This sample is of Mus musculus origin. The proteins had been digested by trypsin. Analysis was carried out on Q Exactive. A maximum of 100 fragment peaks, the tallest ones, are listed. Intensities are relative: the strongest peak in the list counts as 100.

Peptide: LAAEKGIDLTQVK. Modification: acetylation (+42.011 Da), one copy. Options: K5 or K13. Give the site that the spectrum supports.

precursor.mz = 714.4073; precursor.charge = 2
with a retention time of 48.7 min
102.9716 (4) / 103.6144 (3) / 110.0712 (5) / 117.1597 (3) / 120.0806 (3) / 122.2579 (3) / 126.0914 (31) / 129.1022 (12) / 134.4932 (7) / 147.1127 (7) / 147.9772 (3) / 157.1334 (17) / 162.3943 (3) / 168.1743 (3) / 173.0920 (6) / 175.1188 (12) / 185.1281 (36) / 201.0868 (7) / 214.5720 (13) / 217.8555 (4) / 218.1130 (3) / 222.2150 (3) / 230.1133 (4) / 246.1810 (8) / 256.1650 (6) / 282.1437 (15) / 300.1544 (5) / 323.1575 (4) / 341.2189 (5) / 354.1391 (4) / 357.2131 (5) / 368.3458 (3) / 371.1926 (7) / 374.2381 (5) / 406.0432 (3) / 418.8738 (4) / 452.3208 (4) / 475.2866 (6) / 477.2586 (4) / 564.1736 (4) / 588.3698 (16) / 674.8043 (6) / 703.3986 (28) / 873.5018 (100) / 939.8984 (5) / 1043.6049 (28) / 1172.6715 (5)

Modification site K5, peptide LAAEK(ac)GIDLTQVK. Agreement with y5 at 588.3698, y6 at 703.3986 and y8 at 873.5018 is found for K5 but not for K13.

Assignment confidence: 0.99
Fragment matches: {"147.1127": "y1", "246.1810": "y2", "374.2381": "y3", "475.2866": "y4", "588.3698": "y5", "703.3986": "y6", "873.5018": "y8", "1043.6049": "y9", "185.1281": "b2", "256.1650": "b3", "129.1022": "y1-H2O", "357.2131": "y3-NH3", "157.1334": "a2", "173.0920": "internal-AE-CO", "201.0868": "internal-AE", "230.1133": "internal-TQ", "282.1437": "internal-EK(ac)-H2O", "300.1544": "internal-EK(ac)", "341.2189": "internal-K(ac)GI", "371.1926": "internal-AEK(ac)", "126.0914": "imm(K(ac)-NH3)"}